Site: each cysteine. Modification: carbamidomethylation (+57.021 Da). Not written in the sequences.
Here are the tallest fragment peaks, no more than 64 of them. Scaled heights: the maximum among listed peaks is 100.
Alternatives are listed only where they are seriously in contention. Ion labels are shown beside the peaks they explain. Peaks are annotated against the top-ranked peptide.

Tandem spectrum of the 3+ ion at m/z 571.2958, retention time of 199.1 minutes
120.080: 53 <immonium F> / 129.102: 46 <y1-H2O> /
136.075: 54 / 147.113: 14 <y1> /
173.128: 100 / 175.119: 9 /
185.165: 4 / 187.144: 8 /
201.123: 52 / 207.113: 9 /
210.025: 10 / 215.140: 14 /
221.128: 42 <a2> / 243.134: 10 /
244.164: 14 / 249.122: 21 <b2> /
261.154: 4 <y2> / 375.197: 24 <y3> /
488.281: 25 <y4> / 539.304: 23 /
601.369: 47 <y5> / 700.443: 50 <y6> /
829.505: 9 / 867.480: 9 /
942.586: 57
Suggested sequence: TFFVECEVVLLNNK
Conf.: 99%
Other possibilities: none in contention
Calculated mass: 1710.8651 Da
Precursor error: +0.3 ppm
Bond coverage: 7 of 13
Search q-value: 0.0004
Protein match: Ribonuclease 3 (rnc, Q88MY5)
Order taken from the database: T1-F2, F3-V8

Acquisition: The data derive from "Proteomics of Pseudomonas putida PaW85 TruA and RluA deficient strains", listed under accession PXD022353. Sample from Pseudomonas putida KT2440. Experimental condition: strain: PaW85 (KT2440 isogenic); material: whole cells; genotype: truA deletion; medium: M9 glucose + casamino acids; time: mid-log phase. Enzymatic digestion was performed using trypsin. Spectra from LTQ Orbitrap XL.